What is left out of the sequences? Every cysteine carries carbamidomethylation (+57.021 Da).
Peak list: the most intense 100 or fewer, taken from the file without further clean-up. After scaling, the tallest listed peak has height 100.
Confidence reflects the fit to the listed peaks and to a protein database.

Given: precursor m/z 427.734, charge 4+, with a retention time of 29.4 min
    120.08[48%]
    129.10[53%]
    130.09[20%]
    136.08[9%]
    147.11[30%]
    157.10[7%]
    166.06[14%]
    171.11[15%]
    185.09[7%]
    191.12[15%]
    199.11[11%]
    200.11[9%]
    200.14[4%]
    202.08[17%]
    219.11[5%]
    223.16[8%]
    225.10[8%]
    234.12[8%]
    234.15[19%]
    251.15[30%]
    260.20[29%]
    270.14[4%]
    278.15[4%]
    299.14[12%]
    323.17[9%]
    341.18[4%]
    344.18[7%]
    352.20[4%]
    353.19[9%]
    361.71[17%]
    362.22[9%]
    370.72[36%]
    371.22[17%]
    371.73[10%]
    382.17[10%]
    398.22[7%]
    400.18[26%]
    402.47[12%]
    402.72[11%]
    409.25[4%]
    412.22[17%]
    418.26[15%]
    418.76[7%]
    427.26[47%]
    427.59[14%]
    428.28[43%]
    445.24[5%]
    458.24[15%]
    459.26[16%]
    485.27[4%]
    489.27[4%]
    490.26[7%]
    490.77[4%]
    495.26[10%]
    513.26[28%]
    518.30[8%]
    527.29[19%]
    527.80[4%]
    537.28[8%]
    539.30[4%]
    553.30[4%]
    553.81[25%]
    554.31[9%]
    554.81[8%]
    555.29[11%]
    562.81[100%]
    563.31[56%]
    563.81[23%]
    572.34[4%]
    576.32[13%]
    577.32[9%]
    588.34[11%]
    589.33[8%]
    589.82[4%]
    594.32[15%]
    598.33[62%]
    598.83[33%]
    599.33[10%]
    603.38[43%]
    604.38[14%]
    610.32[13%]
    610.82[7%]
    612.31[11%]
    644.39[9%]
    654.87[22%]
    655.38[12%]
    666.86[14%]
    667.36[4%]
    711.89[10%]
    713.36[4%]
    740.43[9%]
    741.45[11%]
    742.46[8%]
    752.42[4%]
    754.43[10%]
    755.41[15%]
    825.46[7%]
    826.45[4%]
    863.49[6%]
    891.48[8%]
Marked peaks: y1 +K = 147.11 | y2 +S = 234.15 | y4 +SH = 458.24 | y5 +P = 555.29 | y5(2+) = 278.15 | y6 +G = 612.31 | y7 +T = 713.36 | y10(2+) +ARL = 527.29 | y11(2+) +A = 562.81 | y12(2+) +A = 598.33 | y13(2+) +L = 654.87 | y14(2+) +N = 711.89 | y15(2+) +S = 755.41 | y16(4+) +P = 402.47 | b2 +TP = 199.11 | b4 +SN = 400.18 | b5 +L = 513.26 | y1-H2O = 129.10 | y1-NH3 = 130.09 | y3-H2O = 353.19 | y5-H2O = 537.28 | y11-H2O(2+) = 553.81 | y12-H2O(2+) = 589.33 | y12-NH3(2+) = 589.82 | b4-H2O = 382.17 | b5-H2O = 495.26 | a2 = 171.11 | a5 = 485.27 | int PS-CO = 157.10 | int PS = 185.09 | int SN = 202.08 | int SH = 225.10 | int PSN = 299.14 | int PSNL = 412.22 | y16(4+) iso1 = 402.72 | y10(2+) iso1 = 527.80 | y11-H2O(2+) iso1 = 554.31 | y11-H2O(2+) iso2 = 554.81 | y11(2+) iso1 = 563.31 | y11(2+) iso2 = 563.81 | y12(2+) iso1 = 598.83 | y12(2+) iso2 = 599.33 | y13(2+) iso1 = 655.38
Best candidate: TPSNLAAARLTGPSHSK 99%
PTMs: none; Chemical formula: C72H122N24O24; Calculated monoisotopic mass: 1706.9064 Da; Intensity explained: 53%; Cleavages seen: 13 of 16; Protein match: Protein polybromo-1 (PBRM1, Q86U86); Residues: 301-317; Taxon: Homo sapiens; Precursor neutral mass: 1706.907 Da

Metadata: The sample material stems from Homo sapiens. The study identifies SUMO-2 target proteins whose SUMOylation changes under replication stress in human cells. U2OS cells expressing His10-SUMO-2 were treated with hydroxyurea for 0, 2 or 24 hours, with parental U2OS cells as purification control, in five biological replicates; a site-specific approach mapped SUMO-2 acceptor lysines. Sample details: strain: U2OS; treatment: untreated; time: 0 h; extract: His10-SUMO-2 conjugate purification (denaturing). The protein sample was treated with trypsin for digestion. Fragmentation mode: HCD.